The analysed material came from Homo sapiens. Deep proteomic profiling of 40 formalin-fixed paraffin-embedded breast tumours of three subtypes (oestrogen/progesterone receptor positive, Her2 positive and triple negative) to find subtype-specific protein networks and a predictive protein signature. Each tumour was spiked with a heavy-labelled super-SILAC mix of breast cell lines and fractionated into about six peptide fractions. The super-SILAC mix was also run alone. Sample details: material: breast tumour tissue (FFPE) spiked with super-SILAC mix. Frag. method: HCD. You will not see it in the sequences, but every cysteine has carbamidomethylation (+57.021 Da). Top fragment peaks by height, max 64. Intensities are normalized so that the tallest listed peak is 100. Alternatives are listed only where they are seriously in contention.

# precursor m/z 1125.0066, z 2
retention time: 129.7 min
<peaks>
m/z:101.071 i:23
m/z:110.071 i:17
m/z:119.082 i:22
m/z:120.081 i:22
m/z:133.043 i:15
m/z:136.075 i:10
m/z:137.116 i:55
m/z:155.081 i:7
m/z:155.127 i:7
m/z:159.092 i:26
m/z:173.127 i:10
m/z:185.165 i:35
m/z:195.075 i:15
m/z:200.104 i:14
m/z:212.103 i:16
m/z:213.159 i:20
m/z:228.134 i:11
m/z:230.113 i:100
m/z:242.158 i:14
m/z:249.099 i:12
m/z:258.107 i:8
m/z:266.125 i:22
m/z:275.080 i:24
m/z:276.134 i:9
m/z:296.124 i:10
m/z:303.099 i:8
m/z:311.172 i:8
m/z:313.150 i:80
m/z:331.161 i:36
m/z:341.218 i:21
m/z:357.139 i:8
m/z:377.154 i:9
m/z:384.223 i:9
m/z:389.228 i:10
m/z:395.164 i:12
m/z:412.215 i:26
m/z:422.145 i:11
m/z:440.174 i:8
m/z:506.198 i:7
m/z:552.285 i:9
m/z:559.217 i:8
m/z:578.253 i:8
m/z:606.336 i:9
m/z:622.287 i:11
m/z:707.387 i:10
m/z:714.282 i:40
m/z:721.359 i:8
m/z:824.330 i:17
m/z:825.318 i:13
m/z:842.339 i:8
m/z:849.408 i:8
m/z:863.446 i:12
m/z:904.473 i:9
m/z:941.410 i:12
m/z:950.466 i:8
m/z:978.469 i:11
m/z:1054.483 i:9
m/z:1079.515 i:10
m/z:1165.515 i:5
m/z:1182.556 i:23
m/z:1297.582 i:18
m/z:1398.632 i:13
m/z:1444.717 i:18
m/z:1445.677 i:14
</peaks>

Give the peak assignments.
101.071 is Q immonium | 110.071 is H immonium | 120.081 is F immonium | 133.043 is C(cam) immonium | 159.092 is W immonium | 185.165 is int LV-CO | 212.103 is b2-H2O | 213.159 is int LV | 228.134 is int VQ | 230.113 is b2 | 258.107 is int QE | 266.125 is int QH | 275.080 is int CN | 313.150 is b3-H2O | 331.161 is b3 | 341.218 is int LVQ | 377.154 is int HQE-H2O | 395.164 is int HQE | 412.215 is b4-H2O | 422.145 is int CNF | 559.217 is y4-H2O | 714.282 is y5 | 824.330 is y6-H2O | 825.318 is y6-NH3 | 842.339 is y6 | 941.410 is y7 | 1054.483 is y8 | 1165.515 is y10-NH3 | 1182.556 is y10 | 1297.582 is y11 | 1398.632 is y12

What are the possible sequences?
TQTVCNFTDGALVQHQEWD
Posterior probability: 99%

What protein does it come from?
Fatty acid-binding protein 5 (FABP5, Q01469), residues 83 to 101; it is shared, with other genes numbering 1.

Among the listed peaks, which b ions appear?
b2 and b3.

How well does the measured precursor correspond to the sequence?
Compared with the calculated m/z (1125.0000), the error amounts to +5.8 ppm.

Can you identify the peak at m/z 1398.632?
The ion y12 gives the peak at m/z 1398.632; it corresponds to the last 12 residues (TDGALVQHQEWD), charge 1+.